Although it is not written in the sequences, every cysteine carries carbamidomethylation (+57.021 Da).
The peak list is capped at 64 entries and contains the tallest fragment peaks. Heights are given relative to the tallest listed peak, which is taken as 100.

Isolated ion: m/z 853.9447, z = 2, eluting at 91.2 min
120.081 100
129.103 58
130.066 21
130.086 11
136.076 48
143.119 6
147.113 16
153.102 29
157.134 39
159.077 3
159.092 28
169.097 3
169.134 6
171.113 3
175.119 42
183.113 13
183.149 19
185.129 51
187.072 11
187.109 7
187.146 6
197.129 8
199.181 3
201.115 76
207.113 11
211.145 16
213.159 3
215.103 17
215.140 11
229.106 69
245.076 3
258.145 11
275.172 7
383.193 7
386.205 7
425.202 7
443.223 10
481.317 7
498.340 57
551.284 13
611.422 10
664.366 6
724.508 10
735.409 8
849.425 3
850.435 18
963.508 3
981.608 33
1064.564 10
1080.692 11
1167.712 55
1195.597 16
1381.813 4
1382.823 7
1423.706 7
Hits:
1) ALVPMMTLDALFEQK, 99%
Modifications: none
Elemental formula: C77H127N17O22S2
Theoretical neutral mass: 1705.8783 Da
Precursor error: -2.0 ppm
Explained intensity: 36%
Backbone bonds with an ion: 11 of 14
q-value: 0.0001
Taxon: Arabidopsis thaliana
Precursor neutral mass: 1705.875 Da
Identified fragments: {"147.113": "y1+", "275.172": "y2+", "551.284": "y4+", "664.366": "y5+", "735.409": "y6+", "850.435": "y7+", "963.508": "y8+", "1064.564": "y9+", "1195.597": "y10+", "1423.706": "y12+", "185.129": "b2+", "129.103": "y1-H2O+", "130.086": "y1-NH3+", "258.145": "y2-NH3+", "386.205": "y3-H2O+", "157.134": "a2+", "120.081": "immonium F"}

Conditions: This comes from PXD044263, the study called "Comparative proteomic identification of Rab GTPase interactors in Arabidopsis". The sample material stems from Arabidopsis thaliana. The sample: strain: Col-0; material: roots; treatment: naphthyl acetic acid; dose: 5 µM; time: 3 days after treatment (17 days growth); medium: 0.3x Murashige and Skoog, 1% sucrose, liquid; extract: anti-GFP co-immunoprecipitation of crosslinked microsomes. Proteins were proteolysed with trypsin. Measurements were performed with Q Exactive as the instrument.